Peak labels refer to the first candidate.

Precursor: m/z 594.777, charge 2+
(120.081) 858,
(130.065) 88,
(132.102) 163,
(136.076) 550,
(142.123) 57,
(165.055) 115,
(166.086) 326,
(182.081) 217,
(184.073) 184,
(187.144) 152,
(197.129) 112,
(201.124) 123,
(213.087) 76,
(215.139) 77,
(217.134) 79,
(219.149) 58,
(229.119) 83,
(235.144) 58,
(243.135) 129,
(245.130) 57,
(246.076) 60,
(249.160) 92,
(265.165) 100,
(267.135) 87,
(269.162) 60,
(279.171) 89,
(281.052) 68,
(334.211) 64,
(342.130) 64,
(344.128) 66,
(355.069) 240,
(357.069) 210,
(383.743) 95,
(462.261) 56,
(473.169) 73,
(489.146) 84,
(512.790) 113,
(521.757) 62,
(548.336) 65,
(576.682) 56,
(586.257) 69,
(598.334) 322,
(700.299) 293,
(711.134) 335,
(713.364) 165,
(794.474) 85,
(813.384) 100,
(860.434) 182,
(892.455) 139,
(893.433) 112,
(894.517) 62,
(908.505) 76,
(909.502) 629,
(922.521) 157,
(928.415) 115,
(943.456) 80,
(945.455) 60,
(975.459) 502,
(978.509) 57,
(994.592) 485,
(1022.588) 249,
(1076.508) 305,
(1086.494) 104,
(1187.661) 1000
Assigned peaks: 132.102 y1+ +L | 344.128 b3+ +MPD | 473.169 b4+ +E | 586.257 b5+ +I | 700.299 b6+ +N | 813.384 b7+ +I | 928.415 b8+ +D | 243.135 y2-H2O+
Plausible peptides:
1. MPDEINIDEL	0.90
Neutral mass: 1187.539 Da
Order not fixed by the main ion series: M1-D3
Likely also present: LTDFDIRFY (2+), giving 182.081 y1+ | 215.139 b2+ | 598.334 y4+ | 713.364 y5+ | 860.434 y6+ | 975.459 y7+ | 1076.508 y8+

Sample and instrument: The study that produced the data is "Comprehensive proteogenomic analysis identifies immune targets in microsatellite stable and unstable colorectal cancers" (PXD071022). This sample is of Homo sapiens origin. Sample details: material: primary tumor tissue (large intestine); clinical group: colorectal adenocarcinoma; extract: HLA class I peptides (W6/32 immunoprecipitation). Protease digestion: not performed. The mass spectrometer was Orbitrap Ascend.